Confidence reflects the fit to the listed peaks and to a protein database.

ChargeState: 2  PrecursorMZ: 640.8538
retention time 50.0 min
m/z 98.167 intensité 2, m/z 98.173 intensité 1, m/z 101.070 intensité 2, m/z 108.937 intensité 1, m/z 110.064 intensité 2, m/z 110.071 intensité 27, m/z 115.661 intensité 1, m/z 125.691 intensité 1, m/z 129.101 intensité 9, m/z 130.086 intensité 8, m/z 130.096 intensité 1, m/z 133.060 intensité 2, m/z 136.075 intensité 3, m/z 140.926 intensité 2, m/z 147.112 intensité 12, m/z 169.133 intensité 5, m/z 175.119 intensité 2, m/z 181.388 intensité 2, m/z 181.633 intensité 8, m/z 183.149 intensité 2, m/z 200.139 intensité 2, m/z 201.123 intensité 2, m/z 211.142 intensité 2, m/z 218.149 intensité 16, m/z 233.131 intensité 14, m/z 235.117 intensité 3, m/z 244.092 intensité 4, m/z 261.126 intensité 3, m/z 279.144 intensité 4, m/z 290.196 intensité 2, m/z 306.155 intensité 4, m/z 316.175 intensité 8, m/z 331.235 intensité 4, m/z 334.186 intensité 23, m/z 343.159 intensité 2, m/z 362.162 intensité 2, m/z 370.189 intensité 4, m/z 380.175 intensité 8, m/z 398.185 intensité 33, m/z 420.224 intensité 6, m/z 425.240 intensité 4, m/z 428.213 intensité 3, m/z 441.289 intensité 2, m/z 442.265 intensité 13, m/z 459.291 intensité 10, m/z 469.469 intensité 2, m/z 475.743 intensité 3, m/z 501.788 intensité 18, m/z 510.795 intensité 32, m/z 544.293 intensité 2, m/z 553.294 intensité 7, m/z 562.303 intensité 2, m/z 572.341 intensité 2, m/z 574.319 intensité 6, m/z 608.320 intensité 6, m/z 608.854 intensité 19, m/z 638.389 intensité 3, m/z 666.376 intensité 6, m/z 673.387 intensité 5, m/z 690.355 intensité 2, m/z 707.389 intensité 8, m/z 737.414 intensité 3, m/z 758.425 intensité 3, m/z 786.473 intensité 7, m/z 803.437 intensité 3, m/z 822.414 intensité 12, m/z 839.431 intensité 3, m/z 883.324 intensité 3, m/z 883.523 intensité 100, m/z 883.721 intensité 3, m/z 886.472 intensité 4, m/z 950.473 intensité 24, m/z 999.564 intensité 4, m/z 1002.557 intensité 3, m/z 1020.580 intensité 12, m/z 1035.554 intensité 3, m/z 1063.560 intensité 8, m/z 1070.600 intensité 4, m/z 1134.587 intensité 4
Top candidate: M[Oxidation]IHPIVDQLAK
Chance of being right: 0.99
Mods: oxidation on M1; Chemical formula: C57H97N15O16S; Calculated mass: 1279.6958 Da; Intensity explained: 83%; Cleavages seen: 9 of 10; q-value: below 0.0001; Measured neutral mass: 1279.693 Da; Order not shown by the fragments: M1-I2
Annotated peaks: 101.070: Q immonium | 110.071: H immonium | 129.101: y1-H2O | 130.086: y1-NH3 | 147.112: y1 | 183.149: int PI-CO | 200.139: y2-H2O | 201.123: y2-NH3 | 211.142: int PI | 218.149: y2 | 233.131: a2 | 235.117: int HP | 244.092: int DQ | 261.126: b2 | 331.235: y3 | 334.186: b3-CH4SO | 343.159: int VDQ | 370.189: a3 | 380.175: b3-H2O | 398.185: b3 | 425.240: int PIVD | 428.213: int DQLA | 442.265: y8^2 | 459.291: y4 | 475.743: b8^2 | 501.788: y9-H2O^2 | 510.795: y9^2 | 553.294: int PIVDQ | 574.319: y5 | 608.320: b5 | 608.854: precursor-CH4SO^2 | 666.376: int PIVDQL | 673.387: y6 | 707.389: b6 | 786.473: y7 | 822.414: b7 | 883.523: y8 | 886.472: b8-CH4SO | 950.473: b8 | 999.564: b9-CH4SO | 1020.580: y9 | 1063.560: b9 | 1070.600: b10-CH4SO | 1134.587: b10

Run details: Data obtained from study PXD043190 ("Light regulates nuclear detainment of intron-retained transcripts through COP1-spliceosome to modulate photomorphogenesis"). Origin (species): Arabidopsis thaliana. The sample: genotype: DCS1 overexpression (YFP tag); treatment: immunoprecipitation bait DCS1 (YFP tag). The protease used was trypsin. Run on Orbitrap Fusion, fragmented with HCD.